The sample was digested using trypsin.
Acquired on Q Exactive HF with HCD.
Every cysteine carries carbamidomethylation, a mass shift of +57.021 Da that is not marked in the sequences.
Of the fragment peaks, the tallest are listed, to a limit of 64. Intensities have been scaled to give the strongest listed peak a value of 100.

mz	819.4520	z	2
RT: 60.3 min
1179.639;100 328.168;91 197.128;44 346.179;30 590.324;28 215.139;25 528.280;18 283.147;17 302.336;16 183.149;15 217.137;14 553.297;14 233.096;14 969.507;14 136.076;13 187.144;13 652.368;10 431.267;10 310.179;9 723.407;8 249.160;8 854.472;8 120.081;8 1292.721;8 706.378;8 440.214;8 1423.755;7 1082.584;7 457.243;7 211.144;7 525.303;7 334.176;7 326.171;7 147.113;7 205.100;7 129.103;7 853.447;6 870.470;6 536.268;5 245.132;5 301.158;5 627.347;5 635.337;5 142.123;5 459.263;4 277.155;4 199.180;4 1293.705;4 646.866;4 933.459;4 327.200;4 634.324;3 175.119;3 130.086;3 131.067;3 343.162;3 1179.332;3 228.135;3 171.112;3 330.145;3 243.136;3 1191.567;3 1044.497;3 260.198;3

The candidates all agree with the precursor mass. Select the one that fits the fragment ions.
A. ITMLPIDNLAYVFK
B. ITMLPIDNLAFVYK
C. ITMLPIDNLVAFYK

Chosen: C (ITMLPIDNLVAFYK). b and y ions with a match: 13 for A, 14 for B and 16 for C.

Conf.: 99%
Marked peaks:
1179.639 → y10
328.168 → b3-H2O
197.128 → b2-H2O
346.179 → b3
590.324 → y10++
215.139 → b2
528.280 → y4
183.149 → internal LP-CO
217.137 → internal ML-CO
553.297 → internal PIDNL
233.096 → internal TM
969.507 → y8
136.076 → imm. Y
187.144 → a2
652.368 → internal PIDNLV
431.267 → a4
310.179 → y2
723.407 → y6-NH3
854.472 → y7
120.081 → imm. F
1292.721 → y11
440.214 → y3-NH3
1423.755 → y12
1082.584 → y9
457.243 → y3
211.144 → internal LP
326.171 → internal PID
147.113 → y1
205.100 → internal TM-CO
129.103 → y1-H2O
245.132 → internal ML
627.347 → y5
459.263 → b4
646.866 → y11++
327.200 → internal NLV
130.086 → y1-NH3
343.162 → internal IDN
228.135 → internal NL
171.112 → internal VA